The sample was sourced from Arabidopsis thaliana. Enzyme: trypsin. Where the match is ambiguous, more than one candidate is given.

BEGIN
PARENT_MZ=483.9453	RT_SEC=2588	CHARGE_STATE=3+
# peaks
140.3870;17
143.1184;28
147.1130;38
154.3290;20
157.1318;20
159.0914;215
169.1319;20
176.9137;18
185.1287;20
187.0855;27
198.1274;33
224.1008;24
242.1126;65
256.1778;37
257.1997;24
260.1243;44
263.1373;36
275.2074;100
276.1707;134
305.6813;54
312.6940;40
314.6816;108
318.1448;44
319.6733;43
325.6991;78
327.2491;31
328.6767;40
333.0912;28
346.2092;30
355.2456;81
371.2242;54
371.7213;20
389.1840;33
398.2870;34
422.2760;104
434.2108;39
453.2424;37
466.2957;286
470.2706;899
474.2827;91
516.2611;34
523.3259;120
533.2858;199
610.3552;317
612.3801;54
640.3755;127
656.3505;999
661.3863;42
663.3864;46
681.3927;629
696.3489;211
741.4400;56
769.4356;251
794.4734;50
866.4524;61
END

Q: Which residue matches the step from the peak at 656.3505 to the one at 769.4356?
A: A residue mass of 113.0841, that of leucine or isoleucine (L/I), matches the observed gap of 113.0851.

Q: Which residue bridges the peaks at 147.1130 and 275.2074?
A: The interval measures 128.0944 and matches lysine (K), residue mass 128.0950.

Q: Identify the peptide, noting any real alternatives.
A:
  RVVDWLASTFKK - 99%

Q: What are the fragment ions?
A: y1 = 147.1130, y2 = 275.2074, y3 = 422.2760, y4 = 523.3259, y5 = 610.3552, y5(2+) = 305.6813, y6 = 681.3927, y7 = 794.4734, b2 = 256.1778, b3 = 355.2456, b4 = 470.2706, b5 = 656.3505, b5(2+) = 328.6767, b6 = 769.4356, y6-18 = 663.3864, b4-17 = 453.2424, b5-18(2+) = 319.6733, a3 = 327.2491, a6 = 741.4400, internal LA-28 = 157.1318, internal LA = 185.1287, internal AST-18 = 242.1126, internal AST = 260.1243, internal FK = 276.1707, W immonium = 159.0914